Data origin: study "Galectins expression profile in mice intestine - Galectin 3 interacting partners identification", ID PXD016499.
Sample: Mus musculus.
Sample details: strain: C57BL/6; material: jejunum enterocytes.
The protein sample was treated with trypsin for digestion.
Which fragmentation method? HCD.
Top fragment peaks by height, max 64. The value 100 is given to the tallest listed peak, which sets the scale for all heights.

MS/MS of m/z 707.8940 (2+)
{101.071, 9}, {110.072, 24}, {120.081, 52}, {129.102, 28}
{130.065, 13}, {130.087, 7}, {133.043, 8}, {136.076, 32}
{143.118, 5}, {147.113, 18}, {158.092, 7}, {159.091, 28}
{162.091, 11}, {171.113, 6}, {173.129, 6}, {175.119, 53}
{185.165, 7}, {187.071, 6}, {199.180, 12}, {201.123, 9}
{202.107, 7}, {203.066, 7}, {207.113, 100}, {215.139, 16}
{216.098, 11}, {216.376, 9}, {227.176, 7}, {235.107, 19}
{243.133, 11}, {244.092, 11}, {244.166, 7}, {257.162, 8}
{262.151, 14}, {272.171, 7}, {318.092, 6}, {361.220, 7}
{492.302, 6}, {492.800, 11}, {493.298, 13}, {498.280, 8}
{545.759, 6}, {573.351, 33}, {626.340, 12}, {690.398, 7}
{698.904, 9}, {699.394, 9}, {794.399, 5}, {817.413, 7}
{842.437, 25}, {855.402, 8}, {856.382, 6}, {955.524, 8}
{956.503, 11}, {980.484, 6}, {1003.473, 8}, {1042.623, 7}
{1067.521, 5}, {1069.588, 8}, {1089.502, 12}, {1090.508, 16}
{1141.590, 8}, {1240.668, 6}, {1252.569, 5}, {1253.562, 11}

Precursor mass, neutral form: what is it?
(m/z − 1.00728) × 2 = 1413.773 Da.

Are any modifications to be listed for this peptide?
The answer is no.

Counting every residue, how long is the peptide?
Residue count: 12.

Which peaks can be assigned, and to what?
158.092 y1-NH3, 159.091 imm W, 175.119 y1, 216.098 b3, 257.162 y2-NH3, 573.351 y4, 817.413 y6, 842.437 b8, 955.524 b9, 956.503 y7-NH3, 1069.588 y8-NH3, 1240.668 b11

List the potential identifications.
GGTLLREDLWVR
Match probability: 0.99

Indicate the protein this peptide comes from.
N-acetylglucosamine-6-phosphate deacetylase (Amdhd2, Q8JZV7), residues 23 to 34.

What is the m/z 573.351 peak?
That peak, m/z 573.351, is y4: the last 4 residues (LWVR), charge 1+.

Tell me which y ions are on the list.
y1, y4 and y6.

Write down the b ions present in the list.
b3, b8, b9 and b11.